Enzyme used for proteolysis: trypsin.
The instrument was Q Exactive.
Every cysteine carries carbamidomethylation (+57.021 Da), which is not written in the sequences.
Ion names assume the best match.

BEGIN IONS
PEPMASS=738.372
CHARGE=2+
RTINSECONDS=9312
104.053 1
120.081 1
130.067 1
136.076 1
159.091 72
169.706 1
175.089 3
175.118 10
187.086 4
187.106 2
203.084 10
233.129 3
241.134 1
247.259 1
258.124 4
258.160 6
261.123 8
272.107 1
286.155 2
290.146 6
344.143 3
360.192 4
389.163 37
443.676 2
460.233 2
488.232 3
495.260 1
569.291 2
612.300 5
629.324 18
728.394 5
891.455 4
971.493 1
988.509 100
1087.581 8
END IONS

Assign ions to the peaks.
104.053 is immonium M, 136.076 is immonium Y, 159.091 is immonium W, 175.089 is a2, 175.118 is y1, 203.084 is b2, 233.129 is int PY-CO, 258.124 is int AW, 258.160 is int WV-CO, 261.123 is int PY, 286.155 is int WV, 290.146 is y2, 360.192 is int VPY, 389.163 is b3, 488.232 is b4, 612.300 is y5-NH3, 629.324 is y5, 728.394 is y6, 891.455 is y7, 988.509 is y8, 1087.581 is y9

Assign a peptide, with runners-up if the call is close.
  MAWVPYVPLEDR, high

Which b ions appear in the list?
b2, b3 and b4.